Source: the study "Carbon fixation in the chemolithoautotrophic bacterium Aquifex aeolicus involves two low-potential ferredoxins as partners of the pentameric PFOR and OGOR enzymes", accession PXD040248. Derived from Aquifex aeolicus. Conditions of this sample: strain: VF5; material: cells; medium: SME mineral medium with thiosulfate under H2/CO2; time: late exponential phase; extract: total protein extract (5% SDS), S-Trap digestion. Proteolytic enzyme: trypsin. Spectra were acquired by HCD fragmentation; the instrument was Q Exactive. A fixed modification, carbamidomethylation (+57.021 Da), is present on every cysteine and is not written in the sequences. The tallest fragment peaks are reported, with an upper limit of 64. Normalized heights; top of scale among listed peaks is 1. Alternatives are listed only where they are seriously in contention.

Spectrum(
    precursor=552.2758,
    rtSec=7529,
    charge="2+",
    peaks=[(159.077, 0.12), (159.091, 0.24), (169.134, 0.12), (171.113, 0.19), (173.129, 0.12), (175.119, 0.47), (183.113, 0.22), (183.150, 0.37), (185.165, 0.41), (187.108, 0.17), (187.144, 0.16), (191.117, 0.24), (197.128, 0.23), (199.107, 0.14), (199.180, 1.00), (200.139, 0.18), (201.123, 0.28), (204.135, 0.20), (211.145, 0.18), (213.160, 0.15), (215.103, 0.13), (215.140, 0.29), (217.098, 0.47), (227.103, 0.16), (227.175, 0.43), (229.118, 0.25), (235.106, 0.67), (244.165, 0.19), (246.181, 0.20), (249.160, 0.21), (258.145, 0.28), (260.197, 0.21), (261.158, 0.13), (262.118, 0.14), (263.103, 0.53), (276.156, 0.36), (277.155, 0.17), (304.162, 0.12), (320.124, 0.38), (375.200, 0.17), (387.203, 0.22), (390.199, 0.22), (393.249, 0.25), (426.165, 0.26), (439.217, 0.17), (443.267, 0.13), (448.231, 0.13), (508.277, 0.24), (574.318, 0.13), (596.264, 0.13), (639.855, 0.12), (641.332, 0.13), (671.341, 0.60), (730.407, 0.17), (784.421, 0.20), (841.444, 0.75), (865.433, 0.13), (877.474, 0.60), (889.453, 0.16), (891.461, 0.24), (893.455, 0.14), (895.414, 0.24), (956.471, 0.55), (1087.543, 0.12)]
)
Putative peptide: FDGLYDFVK [near certain]
Modifications: none | Calculated monoisotopic mass: 1102.5335 Da | Mass error: +3.2 ppm | Matched intensity: 29% | Bond coverage: 7 of 8 | Taxon: Aquifex aeolicus | Measured neutral mass: 1102.537 Da | Order taken from the database: V8-K9
Ion assignments: a2 235.11, y2 246.18, b2 263.10, b3 320.12, y3 393.25, int YDF 426.17, y4 508.28, b5 596.26, y5 671.34, y6 784.42, y7 841.44, y8 956.47